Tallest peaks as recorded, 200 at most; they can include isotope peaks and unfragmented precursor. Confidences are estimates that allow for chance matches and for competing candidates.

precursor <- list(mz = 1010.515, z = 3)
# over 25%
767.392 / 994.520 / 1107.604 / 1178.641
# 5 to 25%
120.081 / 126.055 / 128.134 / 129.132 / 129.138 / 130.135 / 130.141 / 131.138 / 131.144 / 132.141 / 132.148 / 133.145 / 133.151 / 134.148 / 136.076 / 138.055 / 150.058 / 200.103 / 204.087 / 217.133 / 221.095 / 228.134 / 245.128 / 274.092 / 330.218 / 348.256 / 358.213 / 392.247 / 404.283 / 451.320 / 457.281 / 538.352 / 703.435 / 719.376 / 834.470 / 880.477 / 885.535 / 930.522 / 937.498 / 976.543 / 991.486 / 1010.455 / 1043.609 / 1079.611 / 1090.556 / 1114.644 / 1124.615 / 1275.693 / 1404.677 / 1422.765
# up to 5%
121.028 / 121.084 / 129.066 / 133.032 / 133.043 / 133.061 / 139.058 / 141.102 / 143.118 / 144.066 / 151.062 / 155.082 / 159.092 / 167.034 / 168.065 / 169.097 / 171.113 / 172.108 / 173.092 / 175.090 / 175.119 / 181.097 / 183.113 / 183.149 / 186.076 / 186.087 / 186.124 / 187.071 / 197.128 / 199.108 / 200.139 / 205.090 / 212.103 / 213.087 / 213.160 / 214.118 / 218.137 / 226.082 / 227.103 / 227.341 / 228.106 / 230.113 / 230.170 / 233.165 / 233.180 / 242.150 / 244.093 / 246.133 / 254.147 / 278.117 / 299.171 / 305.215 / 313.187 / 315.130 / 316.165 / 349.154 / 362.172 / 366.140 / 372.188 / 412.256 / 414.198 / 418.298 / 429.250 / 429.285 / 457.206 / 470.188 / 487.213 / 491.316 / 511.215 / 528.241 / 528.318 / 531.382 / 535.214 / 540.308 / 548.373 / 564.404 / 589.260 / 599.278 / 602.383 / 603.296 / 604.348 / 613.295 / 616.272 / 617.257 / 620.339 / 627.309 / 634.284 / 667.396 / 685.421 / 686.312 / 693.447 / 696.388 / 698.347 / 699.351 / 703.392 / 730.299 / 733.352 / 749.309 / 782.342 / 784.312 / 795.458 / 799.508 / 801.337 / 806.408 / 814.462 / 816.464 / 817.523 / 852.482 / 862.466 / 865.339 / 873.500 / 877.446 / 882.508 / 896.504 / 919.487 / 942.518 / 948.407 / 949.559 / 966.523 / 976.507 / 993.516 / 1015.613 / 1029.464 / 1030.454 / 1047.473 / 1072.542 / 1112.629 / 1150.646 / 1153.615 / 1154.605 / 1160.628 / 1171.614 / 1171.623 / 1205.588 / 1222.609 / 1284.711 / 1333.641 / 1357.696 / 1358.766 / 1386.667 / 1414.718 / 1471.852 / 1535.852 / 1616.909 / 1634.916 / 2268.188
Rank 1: [TMTpro]-VSM[Oxidation]ELGGLAPFIVFDSANVDQAVAGAM (prob. 0.99)
Monoisotopic mass: 3028.5210 Da; Intensity explained: 67%; Cleavages seen: 17 of 26; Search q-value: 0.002; Taxon: Rattus norvegicus; Measured neutral mass: 3028.523 Da; Order taken from the database: M3-E4, F14-V19, D20-V23
Fragment ions:
120.081  F immonium
121.084  F immonium M+1
128.134  reporter
129.066  internal AG
129.132  reporter
129.138  reporter
130.135  reporter
130.141  reporter
131.138  reporter
131.144  reporter
132.141  reporter
132.148  reporter
133.145  reporter
133.151  reporter
134.148  reporter
141.102  internal AP-28
143.118  internal LG-28
150.058  y_1
151.062  y_1 M+1
169.097  internal AP
171.113  internal LG
172.108  internal QA-28
186.087  internal AN
186.124  internal NV-28
200.103  internal QA
213.160  internal IV
214.118  internal NV
217.133  internal PF-28
218.137  internal PF-28 M+1
221.095  y_2
228.134  internal LGG
242.150  internal GLA
244.093  internal DQ
245.128  internal PF
246.133  internal PF M+1
278.117  y_3
299.171  internal QAV
305.215  cleaved tag
315.130  internal DQA
316.165  internal APF
349.154  y_4
358.213  internal PFI
362.172  internal VFD
372.188  internal SANV
404.283  b_1
414.198  internal VDQA
429.250  internal LAPF
457.206  internal NVDQ
457.281  internal PFIV
491.316  b_2
604.348  internal PFIVF
620.339  b_3-18
703.392  b_4-64
719.376  internal PFIVFD
767.392  b_4
852.482  a_5
862.466  b_5-18
873.500  b_6-64
880.477  b_5
919.487  b_6-18
930.522  b_7-64
937.498  b_6
966.523  a_7
976.507  b_7-18
994.520  b_7
1029.464  y_11-17
1043.609  b_8-64
1079.611  a_8
1107.604  b_8
1114.644  b_9-64
1150.646  a_9
1160.628  b_9-18
1178.641  b_9
1275.693  b_10
1358.766  b_11-64
1422.765  b_11
1471.852  b_12-64
1535.852  b_12
1616.909  b_13-18
1634.916  b_13
2268.188  b_19

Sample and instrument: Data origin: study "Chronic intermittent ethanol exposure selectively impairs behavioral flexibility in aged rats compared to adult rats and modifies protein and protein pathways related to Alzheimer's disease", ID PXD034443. The sample was prepared from Rattus norvegicus. Recorded for this sample: material: hippocampus; time: aged (70 weeks old at start); tmt mix: ethanol gavage and water gavage rats; fraction: 17. Proteolysis was carried out with trypsin. Mass spectrometer used: Q Exactive HF.